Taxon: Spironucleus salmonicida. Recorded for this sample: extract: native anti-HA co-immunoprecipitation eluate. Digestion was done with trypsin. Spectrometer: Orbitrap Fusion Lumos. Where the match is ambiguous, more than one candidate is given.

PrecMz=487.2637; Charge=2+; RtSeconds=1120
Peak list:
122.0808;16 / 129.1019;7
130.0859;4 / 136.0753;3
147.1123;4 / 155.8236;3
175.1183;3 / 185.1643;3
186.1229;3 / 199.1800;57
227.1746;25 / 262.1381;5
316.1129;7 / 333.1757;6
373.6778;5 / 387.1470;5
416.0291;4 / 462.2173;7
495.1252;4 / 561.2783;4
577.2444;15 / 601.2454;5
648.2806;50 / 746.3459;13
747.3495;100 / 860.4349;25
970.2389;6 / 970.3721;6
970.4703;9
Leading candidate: ILVADEADK
Conf.: 0.99
Next best: none close
Mods: none; Calculated monoisotopic mass: 972.5128 Da; Explained intensity: 79%; Cleavages seen: 8 of 8; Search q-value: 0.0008; Observed mass: 972.513 Da; Order not fixed by the main ion series: none
Interpreted peaks: y1-H2O+ 129.1019; y1-NH3+ 130.0859; y1+ 147.1123; a2+ 199.1800; b2+ 227.1746; y2+ 262.1381; ADE internal 316.1129; y3+ 333.1757; ADEA internal 387.1470; y4+ 462.2173; y5+ 577.2444; y6+ 648.2806; y7+ 747.3495; y8+ 860.4349